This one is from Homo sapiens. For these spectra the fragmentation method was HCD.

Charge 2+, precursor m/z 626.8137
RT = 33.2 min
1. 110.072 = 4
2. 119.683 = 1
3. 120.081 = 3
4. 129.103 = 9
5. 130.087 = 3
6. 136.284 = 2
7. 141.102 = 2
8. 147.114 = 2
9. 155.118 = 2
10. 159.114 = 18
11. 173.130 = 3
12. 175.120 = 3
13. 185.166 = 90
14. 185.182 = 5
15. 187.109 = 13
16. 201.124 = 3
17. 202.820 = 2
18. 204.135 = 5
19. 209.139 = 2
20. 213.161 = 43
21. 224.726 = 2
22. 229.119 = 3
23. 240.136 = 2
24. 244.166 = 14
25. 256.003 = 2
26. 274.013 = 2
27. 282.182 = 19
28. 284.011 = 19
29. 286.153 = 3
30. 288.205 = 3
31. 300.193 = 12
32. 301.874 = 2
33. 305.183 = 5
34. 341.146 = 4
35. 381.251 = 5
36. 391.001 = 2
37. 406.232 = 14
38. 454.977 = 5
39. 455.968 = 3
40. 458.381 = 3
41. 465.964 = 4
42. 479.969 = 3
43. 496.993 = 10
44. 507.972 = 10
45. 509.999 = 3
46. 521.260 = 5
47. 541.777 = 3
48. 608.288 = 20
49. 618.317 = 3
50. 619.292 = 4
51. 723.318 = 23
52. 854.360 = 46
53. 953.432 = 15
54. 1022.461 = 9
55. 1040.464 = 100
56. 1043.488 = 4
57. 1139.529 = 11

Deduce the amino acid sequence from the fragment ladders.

A neutral mass of 1251.613 Da follows from the precursor at m/z 626.8137 with charge 2+.

Reading the y ions from the C-terminus, with water plus a proton (19.018) as the start:
y1 147.114: +128.096 = K
y2 204.135: +57.021 = G
y3 305.183: +101.048 = T
y4 406.232: +101.049 = T
y5 521.260: +115.028 = D
y6 608.288: +87.028 = S
y7 723.318: +115.030 = D
y8 854.360: +131.042 = M
y9 953.432: +99.072 = V
y10 1040.464: +87.032 = S
y11 1139.529: +99.065 = V
Spacing between the final y ion and MH+: 113.09 = L/I

b fragments, read from the N-terminus, starting with one proton (1.007):
b2 213.161: +212.154 = a gap (could be L/I + V, in either order)
b3 300.193: +87.032 = S

The matched sequence, IVSVMDSDTTGK, has a theoretical mass of 1251.602 Da. These steps cannot tell L from I.

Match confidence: very high, 99%
Labelled peaks:
1040.464  y10
185.166  a2
854.360  y8
213.161  b2
723.318  y7
608.288  y6
282.182  b3-H2O
953.432  y9
406.232  y4
187.109  y2-NH3
300.193  b3
1139.529  y11
1022.461  y10-H2O
129.103  y1-H2O
521.260  y5
204.135  y2
381.251  b4-H2O
305.183  y3
130.087  y1-NH3
147.114  y1